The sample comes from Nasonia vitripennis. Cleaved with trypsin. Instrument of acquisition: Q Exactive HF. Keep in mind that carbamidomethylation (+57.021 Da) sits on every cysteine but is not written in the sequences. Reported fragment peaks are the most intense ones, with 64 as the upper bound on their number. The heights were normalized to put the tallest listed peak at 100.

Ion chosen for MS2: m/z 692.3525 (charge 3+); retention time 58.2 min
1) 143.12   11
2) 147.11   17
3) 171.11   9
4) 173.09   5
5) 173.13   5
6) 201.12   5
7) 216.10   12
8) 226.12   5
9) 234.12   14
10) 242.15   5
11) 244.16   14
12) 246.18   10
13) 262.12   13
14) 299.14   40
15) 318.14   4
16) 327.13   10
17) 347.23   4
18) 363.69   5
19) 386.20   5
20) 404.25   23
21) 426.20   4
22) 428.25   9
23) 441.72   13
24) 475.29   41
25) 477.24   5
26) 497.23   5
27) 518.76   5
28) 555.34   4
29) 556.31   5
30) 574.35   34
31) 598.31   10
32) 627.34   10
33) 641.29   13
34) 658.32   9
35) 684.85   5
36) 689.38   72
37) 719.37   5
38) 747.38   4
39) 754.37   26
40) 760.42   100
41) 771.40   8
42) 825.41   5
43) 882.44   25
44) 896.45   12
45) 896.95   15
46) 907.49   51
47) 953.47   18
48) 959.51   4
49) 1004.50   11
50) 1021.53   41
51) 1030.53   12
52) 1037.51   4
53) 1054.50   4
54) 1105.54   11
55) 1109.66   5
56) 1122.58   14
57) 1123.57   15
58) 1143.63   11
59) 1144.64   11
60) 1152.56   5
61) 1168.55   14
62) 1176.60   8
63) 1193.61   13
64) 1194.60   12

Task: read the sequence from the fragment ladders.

For the precursor at m/z 692.3525 in charge state 3+, the neutral mass is 2074.036 Da.

y series, read from the C-terminus, beginning at water plus a proton (19.018):
y1 147.11: +128.09 = K
y2 246.18: +99.07 = V
y3 347.23: +101.05 = T
y4 404.25: +57.02 = G
y5 475.29: +71.04 = A
y6 574.35: +99.06 = V
y7 689.38: +115.03 = D
y8 760.42: +71.04 = A
y9 907.49: +147.07 = F
y10 1021.53: +114.04 = N
y11 1122.58: +101.05 = T
y12 1193.61: +71.03 = A
Subtracting the last y ion from MH+: 881.43 = a gap, not read here

b series from the N-terminal end, starting value H+ (1.007):
b2 327.13: +326.12 = perhaps Y + Y
b(n) 641.29: +314.16 = a gap that may be K + W (this step gives no order)
b(n) 754.37: +113.08 = L/I
b(n) 882.44: +128.07 = Q
b(n) 953.47: +71.03 = A
b(n) 1168.55: +215.08 = a gap that may be N + T, or Q + S (this step gives no order)

Together the steps give <326.12><314.16>LQATNFADVAGTVK, with each open stretch written as its mass. Mass does not tell L from I, so L stands for either.

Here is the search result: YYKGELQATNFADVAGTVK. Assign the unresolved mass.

326.12 Da is YY, whose residues add up to 326.127.
314.16 Da is KGE, whose residues add up to 314.159.
Total: 2074.037 Da calculated, 2074.036 Da from the precursor.

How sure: 99%
Fragment matches: 147.11 y1 +K, 246.18 y2 +V, 347.23 y3 +T, 404.25 y4 +G, 475.29 y5 +A, 574.35 y6 +V, 689.38 y7 +D, 760.42 y8 +A, 907.49 y9 +F, 1021.53 y10 +N, 1122.58 y11 +T, 1193.61 y12 +A, 327.13 b2 +YY, 641.29 b5 +KGE, 754.37 b6 +L, 882.44 b7 +Q, 441.72 b7²⁺, 953.47 b8 +A, 477.24 b8²⁺, 1168.55 b10 +TN, 658.32 b11²⁺ +F, 1004.50 y10-NH3, 1105.54 y11-NH3, 518.76 b9-H2O²⁺, 299.14 a2, 143.12 int VA-CO, 171.11 int VA, 173.09 int AT, 173.13 int TV-CO, 201.12 int TV, 216.10 int TN, 234.12 int NF-CO, 242.15 int LQ, 262.12 int NF, 428.25 int KGEL, 1123.57 y11 isotope